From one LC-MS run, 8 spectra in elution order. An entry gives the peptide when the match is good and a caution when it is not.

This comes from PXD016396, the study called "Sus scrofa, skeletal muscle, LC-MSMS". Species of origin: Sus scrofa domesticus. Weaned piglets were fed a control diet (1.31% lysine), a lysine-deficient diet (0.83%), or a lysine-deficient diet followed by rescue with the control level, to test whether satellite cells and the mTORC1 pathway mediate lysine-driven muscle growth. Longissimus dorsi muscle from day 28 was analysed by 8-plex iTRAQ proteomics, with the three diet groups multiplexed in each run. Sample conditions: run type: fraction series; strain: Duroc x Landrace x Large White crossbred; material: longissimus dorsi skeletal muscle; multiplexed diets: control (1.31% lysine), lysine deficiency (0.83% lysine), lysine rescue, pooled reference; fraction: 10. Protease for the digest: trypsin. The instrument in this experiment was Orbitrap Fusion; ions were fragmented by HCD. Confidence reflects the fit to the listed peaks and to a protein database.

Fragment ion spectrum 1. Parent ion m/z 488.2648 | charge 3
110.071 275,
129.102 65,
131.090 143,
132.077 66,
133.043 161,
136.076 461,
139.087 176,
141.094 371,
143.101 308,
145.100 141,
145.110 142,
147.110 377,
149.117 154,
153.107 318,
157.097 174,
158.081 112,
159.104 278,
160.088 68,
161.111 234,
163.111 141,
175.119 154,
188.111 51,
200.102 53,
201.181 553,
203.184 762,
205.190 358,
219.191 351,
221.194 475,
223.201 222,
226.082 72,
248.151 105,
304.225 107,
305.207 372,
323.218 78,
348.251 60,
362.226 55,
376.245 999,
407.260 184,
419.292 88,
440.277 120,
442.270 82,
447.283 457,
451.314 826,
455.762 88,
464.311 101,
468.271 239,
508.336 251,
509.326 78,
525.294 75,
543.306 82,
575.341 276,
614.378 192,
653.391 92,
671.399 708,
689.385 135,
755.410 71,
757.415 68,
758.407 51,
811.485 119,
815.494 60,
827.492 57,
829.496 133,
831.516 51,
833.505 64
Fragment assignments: imm(C(cam)) 133.043, imm(Y) 136.076, a1 348.251, b1 376.245, a2 419.292, b2 447.283, y1 451.314, b3 575.341, y2 614.378, b4 689.385
Proposed peptides:
- (+304.21)-AAQNC(+57.02)YK(+304.21) (confidence 99%)
Chemical formula: C49[13C]14H103N17[15N]2O18S
Precursor error: -9.1 ppm
Residues whose order the peaks leave open: none

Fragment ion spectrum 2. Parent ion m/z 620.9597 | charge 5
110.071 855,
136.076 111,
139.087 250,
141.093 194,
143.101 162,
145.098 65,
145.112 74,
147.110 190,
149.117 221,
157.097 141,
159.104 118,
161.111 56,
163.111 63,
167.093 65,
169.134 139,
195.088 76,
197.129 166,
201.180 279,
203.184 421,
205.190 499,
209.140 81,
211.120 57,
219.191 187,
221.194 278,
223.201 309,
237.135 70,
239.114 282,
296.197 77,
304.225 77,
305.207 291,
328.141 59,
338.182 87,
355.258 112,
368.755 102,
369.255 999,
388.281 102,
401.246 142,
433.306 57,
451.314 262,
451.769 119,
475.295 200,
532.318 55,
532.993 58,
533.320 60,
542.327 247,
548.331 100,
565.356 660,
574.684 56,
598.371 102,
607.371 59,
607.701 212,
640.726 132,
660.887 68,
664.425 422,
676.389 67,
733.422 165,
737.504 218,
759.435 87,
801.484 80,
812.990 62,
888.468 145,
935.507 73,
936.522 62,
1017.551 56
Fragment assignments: imm(H) 110.071, imm(Y) 136.076, int(PV-CO) 169.134, int(PV) 197.129, int(HV-CO) 209.140, int(HV) 237.135, int(TH) 239.114, int(PVV) 296.197, int(THV) 338.182, b1²⁺ 369.255, y4²⁺ 401.246, y1-H2O 433.306, y1 451.314, y5²⁺ 451.769, b3²⁺ 475.295, b4²⁺ 532.318, b6³⁺ 542.327, y2-NH3 548.331, y2 565.356, b7³⁺ 574.684, b8³⁺ 607.701, b9³⁺ 640.726, y3 664.425, int(NK(+304.21)E) 676.389, b11³⁺ 733.422, b1 737.504, y4 801.484, b6²⁺ 812.990, int(PDNK(+304.21)E) 888.468, y6 1017.551
Proposed peptides:
- (+304.21)-K(+304.21)PDNK(+304.21)EPVVYDTHVNK(+304.21) at M+1 (confidence 99%)
Chemical formula: C111[13C]28H227N35[15N]4O39
Residues whose order the peaks leave open: P2-D3, K5-E6

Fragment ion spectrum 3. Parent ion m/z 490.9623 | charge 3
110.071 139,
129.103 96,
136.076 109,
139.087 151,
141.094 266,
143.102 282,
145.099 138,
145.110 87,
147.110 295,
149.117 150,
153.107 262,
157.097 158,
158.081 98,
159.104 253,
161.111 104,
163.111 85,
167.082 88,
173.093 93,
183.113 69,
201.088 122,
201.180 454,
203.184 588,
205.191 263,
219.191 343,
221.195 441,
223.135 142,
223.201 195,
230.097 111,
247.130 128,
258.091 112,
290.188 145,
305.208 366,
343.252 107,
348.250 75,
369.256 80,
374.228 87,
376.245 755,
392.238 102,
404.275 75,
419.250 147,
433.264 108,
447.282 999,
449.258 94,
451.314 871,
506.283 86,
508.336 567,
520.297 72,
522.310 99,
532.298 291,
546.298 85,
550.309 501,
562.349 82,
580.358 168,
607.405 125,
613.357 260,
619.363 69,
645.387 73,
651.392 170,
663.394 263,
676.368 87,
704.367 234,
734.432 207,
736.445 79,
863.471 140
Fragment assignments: whole tag 305.208, b1 392.238, b2 449.258, y1 451.314, y2 508.336, a3 522.310, b3-H2O 532.298, b3 550.309, y3 607.405, b4-H2O 645.387, b4 663.394, b5 734.432, y4 736.445, b6 863.471
Proposed peptides:
- (+304.21)-SGTIAEVGK(+304.21) at M+1 (confidence 99%)
Chemical formula: C50[13C]14H112N16[15N]2O20
Residues whose order the peaks leave open: none

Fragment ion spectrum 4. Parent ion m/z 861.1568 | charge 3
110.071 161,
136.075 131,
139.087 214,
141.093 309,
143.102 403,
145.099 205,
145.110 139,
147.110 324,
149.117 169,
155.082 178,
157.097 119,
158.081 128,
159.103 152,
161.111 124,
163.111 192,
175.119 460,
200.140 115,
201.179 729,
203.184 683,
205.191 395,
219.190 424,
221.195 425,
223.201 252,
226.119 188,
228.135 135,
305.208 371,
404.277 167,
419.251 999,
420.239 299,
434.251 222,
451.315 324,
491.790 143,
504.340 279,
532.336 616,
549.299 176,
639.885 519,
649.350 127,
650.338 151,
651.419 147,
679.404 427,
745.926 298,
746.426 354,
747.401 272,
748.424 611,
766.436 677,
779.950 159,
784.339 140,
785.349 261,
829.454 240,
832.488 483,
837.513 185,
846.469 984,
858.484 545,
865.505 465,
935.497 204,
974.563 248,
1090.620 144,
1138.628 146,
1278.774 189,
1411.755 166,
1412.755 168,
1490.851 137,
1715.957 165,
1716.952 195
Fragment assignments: int(PG) 155.082, y1 175.119, int(PGA) 226.119, b1 419.251, a2 504.340, b2 532.336, y5 549.299, y9²⁺ 639.885, a3 651.419, b3 679.404, y11²⁺ 745.926, y11²⁺+i 746.426, b4-H2O 748.424, b4 766.436, y8-NH3 829.454, a5 837.513, y8 846.469, y14²⁺ 858.484, b5 865.505, b8 1090.620, y9 1278.774, y11 1490.851, y14 1715.957, y14+i 1716.952
Proposed peptides:
- (+304.21)-NLFSVPGAPDK(+304.21)PTVSSVTR at M+1 (confidence 99%)
Chemical formula: C101[13C]14H190N30[15N]2O34
Residues whose order the peaks leave open: P6-A8, P9-D10, P12-V14, S15-T18

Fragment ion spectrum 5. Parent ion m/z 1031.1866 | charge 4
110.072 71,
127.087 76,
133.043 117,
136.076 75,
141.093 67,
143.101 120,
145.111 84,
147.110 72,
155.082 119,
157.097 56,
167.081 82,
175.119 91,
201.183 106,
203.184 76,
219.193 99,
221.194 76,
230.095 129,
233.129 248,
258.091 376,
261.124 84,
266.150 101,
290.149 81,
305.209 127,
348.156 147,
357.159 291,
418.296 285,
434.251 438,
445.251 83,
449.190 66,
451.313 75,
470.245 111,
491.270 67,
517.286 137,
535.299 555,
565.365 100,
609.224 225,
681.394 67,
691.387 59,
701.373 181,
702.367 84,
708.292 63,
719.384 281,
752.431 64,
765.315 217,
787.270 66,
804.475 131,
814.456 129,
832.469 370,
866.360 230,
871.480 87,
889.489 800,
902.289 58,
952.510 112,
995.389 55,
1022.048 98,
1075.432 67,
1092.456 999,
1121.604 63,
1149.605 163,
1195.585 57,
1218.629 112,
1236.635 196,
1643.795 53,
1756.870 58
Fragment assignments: imm(H) 110.072, int(GP-CO) 127.087, imm(C(cam)) 133.043, imm(Y) 136.076, int(GP) 155.082, int(GV) 157.097, y1 175.119, int(PC(+57.02)-CO) 230.095, int(PY-CO) 233.129, int(PC(+57.02)) 258.091, int(PY) 261.124, int(PYS) 348.156, int(PC(+57.02)V) 357.159, b1 434.251, y3 449.190, int(PC(+57.02)VL) 470.245, b2-H2O 517.286, b2 535.299, y4 609.224, a4 691.387, b4-H2O 701.373, y5 708.292, b4 719.384, y6 765.315, a5 804.475, b5-H2O 814.456, b5 832.469, y7 866.360, b6-H2O 871.480, b6 889.489, y8 995.389, y9-NH3 1075.432, y9 1092.456, a8 1121.604, b8 1149.605, b9-H2O 1218.629, b9 1236.635
Proposed peptides:
- (+304.21)-ETPSLGPYSPC(+57.02)VLC(+57.02)TC(+57.02)N(+0.98)GHSETC(+57.02)DPETGVC(+57.02)NC(+57.02)R at M+2 (confidence 50%)
- (+304.21)-ETPSLGPYSPC(+57.02)VLC(+57.02)TC(+57.02)NGHSETC(+57.02)DPETGVC(+57.02)NC(+57.02)R at M+3 (confidence 40%)

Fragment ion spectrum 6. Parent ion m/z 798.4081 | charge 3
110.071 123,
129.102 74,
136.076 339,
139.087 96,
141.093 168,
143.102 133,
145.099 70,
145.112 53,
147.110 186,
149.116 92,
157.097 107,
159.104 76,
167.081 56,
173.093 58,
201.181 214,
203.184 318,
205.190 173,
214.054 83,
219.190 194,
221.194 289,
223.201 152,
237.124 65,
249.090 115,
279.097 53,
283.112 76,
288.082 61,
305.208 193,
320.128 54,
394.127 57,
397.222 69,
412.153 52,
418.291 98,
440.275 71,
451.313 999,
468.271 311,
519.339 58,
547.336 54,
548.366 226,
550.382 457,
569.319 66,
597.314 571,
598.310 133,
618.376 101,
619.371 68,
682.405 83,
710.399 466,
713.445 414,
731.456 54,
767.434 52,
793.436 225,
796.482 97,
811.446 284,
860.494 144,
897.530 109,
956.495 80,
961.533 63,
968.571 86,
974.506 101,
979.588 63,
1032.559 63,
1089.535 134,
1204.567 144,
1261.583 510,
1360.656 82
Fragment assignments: int(GV-CO) 129.102, imm(Y) 136.076, int(GV) 157.097, int(AT) 173.093, int(TM(+15.99)) 249.090, int(YD) 279.097, int(DDG) 288.082, int(ATM(+15.99)) 320.128, int(TM(+15.99)Y) 412.153, a1 440.275, y1 451.313, b1 468.271, y2 550.382, a2 569.319, b2 597.314, a3 682.405, b3 710.399, y3 713.445, b4-H2O 793.436, y4-CH4SO 796.482, b4 811.446, y4 860.494, y5-CH4SO 897.530, b5-H2O 956.495, y5 961.533, y6-CH4SO 968.571, b5 974.506, y6 1032.559, b6 1089.535, b7 1204.567, b8 1261.583, b9 1360.656
Proposed peptides:
- (+304.21)-YEITYDDGVATM(+15.99)YVK(+304.21) at M+1 (confidence 99%)
Chemical formula: C94[13C]14H166N22[15N]2O34S
Residues whose order the peaks leave open: none

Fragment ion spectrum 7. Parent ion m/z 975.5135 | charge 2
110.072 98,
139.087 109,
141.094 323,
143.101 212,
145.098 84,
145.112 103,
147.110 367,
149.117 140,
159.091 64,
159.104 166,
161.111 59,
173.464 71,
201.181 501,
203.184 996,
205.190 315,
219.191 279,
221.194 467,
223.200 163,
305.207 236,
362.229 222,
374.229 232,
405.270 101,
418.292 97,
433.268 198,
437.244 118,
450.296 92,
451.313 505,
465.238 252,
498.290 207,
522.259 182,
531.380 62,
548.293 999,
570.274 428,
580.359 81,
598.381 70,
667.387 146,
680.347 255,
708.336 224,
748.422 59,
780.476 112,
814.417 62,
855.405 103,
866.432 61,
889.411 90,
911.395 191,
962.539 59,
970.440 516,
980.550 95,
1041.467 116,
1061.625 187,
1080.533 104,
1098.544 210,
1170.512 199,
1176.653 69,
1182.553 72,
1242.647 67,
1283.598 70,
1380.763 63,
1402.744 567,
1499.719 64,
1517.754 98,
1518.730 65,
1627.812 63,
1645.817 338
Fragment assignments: none
Proposed peptides: not identified

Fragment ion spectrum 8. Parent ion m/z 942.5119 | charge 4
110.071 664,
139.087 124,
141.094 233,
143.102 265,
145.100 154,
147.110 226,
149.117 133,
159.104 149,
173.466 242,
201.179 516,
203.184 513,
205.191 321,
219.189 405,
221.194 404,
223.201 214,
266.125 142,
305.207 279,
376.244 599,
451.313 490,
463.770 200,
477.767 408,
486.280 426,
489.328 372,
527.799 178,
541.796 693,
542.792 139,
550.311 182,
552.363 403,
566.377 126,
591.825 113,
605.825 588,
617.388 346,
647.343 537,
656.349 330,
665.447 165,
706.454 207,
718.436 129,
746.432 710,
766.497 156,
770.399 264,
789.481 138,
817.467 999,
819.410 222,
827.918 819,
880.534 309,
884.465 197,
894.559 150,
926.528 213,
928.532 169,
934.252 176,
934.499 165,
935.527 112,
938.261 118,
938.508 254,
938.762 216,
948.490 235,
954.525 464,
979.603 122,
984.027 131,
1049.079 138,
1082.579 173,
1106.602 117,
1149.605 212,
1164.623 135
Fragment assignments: imm(H) 110.071, int(HQ) 266.125, b1 376.244, y1 451.313, b6²⁺ 477.767, b2 489.328, b7²⁺ 541.796, b8²⁺ 605.825, b3 617.388, b9-H2O²⁺ 647.343, b9²⁺ 656.349, a4 718.436, b4 746.432, b11²⁺ 770.399, b5 817.467, b12-NH3²⁺ 819.410, b12²⁺ 827.918, b13²⁺ 884.465, a6 926.528, b14²⁺ 948.490, b6 954.525, b7 1082.579
Proposed peptides:
- (+304.21)-ALQEAHQQTLDDLQAEEDK(+304.21)VNTLNK(+304.21) at M+3 (confidence 70%)
- (+304.21)-ALQEAHQQTLDDLQAEEDK(+304.21)VNTLN(+0.98)K(+304.21) at M+2 (confidence 15%)
- (+304.21)-ALQEAHQQTLDDLQAEEDK(+304.21)VN(+0.98)TLNK(+304.21) at M+2 (confidence 10%)
Protein: Myosin heavy chain 8 (MYH8, A0A8W4FM10)
Location: 995-1019